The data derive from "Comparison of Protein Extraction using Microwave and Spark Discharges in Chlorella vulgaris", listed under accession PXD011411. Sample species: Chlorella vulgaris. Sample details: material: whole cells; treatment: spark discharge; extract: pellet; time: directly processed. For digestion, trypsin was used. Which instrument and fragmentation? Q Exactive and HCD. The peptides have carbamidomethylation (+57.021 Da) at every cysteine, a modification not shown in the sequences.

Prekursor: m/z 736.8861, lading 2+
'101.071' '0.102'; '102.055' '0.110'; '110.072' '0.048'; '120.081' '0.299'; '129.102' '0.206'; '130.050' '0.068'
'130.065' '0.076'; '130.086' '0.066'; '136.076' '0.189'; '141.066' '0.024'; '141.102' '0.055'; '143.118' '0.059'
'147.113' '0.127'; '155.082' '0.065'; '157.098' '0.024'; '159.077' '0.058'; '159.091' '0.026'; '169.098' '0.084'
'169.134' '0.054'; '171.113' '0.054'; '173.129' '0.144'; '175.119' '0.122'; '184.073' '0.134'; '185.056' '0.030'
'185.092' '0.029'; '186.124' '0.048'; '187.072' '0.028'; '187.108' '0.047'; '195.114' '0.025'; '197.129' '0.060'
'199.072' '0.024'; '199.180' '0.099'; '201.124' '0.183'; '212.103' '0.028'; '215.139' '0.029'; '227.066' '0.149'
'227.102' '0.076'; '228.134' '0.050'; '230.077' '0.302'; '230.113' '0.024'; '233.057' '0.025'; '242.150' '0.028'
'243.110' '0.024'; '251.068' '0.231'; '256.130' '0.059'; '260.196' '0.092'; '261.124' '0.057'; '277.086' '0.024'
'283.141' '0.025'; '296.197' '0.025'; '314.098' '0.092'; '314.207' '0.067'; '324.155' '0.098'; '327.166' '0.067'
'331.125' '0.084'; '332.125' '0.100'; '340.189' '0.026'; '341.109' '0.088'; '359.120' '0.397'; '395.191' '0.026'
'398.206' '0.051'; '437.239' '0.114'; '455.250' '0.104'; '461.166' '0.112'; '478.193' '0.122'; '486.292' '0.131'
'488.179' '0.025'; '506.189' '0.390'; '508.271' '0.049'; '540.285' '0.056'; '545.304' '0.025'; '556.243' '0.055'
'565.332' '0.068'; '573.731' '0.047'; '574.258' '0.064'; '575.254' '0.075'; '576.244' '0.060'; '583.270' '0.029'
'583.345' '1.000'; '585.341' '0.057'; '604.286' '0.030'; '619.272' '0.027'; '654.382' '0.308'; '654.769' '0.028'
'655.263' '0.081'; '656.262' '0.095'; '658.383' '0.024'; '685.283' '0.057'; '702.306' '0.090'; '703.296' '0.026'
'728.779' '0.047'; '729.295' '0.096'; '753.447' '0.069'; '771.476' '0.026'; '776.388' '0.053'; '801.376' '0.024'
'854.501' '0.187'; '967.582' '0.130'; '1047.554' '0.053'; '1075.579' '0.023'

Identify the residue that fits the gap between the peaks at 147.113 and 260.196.
A residue mass of 113.084, that of leucine or isoleucine (L/I), matches the observed gap of 113.083.

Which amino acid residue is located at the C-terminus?
Lysine (K)

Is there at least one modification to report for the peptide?
Yes, it carries acetylation on the N-terminus.

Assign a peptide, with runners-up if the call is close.
[Acetyl]-SDNFLTVAPPELK
Probability: 99%

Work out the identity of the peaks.
| m/z | ion |
|---|---|
| 102.055 | a1 |
| 120.081 | imm F |
| 129.102 | y1-H2O |
| 130.050 | b1 |
| 130.086 | y1-NH3 |
| 141.102 | int. AP-CO |
| 143.118 | int. VA-CO |
| 147.113 | y1 |
| 169.098 | int. AP |
| 171.113 | int. VA |
| 173.129 | int. TV-CO |
| 195.114 | int. PP |
| 197.129 | int. LT-H2O |
| 201.124 | int. TV |
| 215.139 | int. LT |
| 227.066 | b2-H2O |
| 227.102 | int. PE |
| 230.077 | int. DN |
| 260.196 | y2 |
| 296.197 | int. LTV-H2O |
| 314.207 | int. LTV |
| 324.155 | int. PPE |
| 331.125 | a3 |
| 340.189 | int. PEL |
| 341.109 | b3-H2O |
| 359.120 | b3 |
| 395.191 | int. APPE |
| 437.239 | int. PPEL |
| 478.193 | a4 |
| 486.292 | y4 |
| 488.179 | b4-H2O |
| 506.189 | b4 |
| 565.332 | y5-H2O |
| 583.345 | y5 |
| 619.272 | b5 |
| 654.382 | y6 |
| 702.306 | b6-H2O |
| 703.296 | b6-NH3 |
| 753.447 | y7 |
| 801.376 | b7-H2O |
| 854.501 | y8 |
| 967.582 | y9 |

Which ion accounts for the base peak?
The peak at m/z 583.345 is y5: the last 5 residues (PPELK), charge 1+.